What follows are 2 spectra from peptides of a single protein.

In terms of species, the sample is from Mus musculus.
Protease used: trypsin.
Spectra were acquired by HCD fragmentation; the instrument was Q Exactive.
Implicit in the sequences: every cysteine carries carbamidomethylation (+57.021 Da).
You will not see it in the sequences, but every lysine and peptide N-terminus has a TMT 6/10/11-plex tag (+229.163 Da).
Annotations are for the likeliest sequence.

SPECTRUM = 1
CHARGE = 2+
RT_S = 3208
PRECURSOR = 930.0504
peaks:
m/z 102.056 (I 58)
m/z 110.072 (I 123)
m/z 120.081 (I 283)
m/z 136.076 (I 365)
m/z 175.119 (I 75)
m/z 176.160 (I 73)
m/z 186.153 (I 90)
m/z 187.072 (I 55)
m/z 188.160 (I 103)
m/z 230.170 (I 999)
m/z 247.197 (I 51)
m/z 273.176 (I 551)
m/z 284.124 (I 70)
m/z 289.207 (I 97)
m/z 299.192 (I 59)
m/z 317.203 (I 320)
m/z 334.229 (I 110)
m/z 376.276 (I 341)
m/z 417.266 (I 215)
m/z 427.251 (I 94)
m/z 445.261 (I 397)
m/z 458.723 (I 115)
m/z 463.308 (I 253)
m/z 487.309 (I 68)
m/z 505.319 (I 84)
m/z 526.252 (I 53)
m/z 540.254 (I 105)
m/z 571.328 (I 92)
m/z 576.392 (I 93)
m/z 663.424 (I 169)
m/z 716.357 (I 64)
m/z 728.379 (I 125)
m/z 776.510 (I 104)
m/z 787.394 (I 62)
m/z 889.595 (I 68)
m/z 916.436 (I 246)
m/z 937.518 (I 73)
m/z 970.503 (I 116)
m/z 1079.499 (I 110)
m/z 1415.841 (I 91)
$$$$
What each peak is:
ion	m/z
y1 +K	376.276
y2 +S	463.308
y3 +I	576.392
y4 +S	663.424
y5 +L	776.510
y6 +I	889.595
b1 +S	317.203
b2 +Q	445.261
b5 +PGE	728.379
b7 +LE	970.503
b2-H2O	427.251
a1	289.207
a2	417.266
int(PGE)	284.124
int(PGELE)	526.252
immonium E	102.056
tag ion	230.170
Interpretation: SQPGELEILSISK - 0.99

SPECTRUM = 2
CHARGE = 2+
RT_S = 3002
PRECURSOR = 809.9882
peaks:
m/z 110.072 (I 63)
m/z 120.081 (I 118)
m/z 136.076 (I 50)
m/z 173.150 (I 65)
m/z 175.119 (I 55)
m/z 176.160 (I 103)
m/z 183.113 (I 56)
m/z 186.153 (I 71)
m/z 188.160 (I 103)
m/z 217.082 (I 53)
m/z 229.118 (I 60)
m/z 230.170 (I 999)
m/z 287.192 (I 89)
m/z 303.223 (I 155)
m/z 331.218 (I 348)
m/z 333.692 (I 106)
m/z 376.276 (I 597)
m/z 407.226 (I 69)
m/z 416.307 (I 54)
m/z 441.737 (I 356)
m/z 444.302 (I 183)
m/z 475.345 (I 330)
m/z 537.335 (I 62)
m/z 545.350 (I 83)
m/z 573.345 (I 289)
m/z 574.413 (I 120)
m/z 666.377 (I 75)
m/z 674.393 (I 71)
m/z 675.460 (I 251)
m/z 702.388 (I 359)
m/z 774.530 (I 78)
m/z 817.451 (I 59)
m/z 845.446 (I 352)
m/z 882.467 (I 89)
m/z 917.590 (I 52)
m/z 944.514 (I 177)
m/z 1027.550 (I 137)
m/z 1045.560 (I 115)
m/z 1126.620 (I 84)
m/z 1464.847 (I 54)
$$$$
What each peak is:
ion	m/z
y1 +K	376.276
y2 +V	475.345
y3 +V	574.413
y4 +T	675.460
y5 +V	774.530
y6 +E[+14.0157]	917.590
b1 +T	331.218
b2 +L	444.302
b3 +E	573.345
b4 +E	702.388
b5 +E[+14.0157]	845.446
b6 +V	944.514
b7 +T	1045.560
b7-H2O	1027.550
b8-H2O	1126.620
a1	303.223
a2	416.307
a3	545.350
a4	674.393
a5	817.451
tag ion	230.170
Interpretation: TLEEE[+14.0157]VTVVK - 0.90

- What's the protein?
  Titin (Ttn, A2ASS6).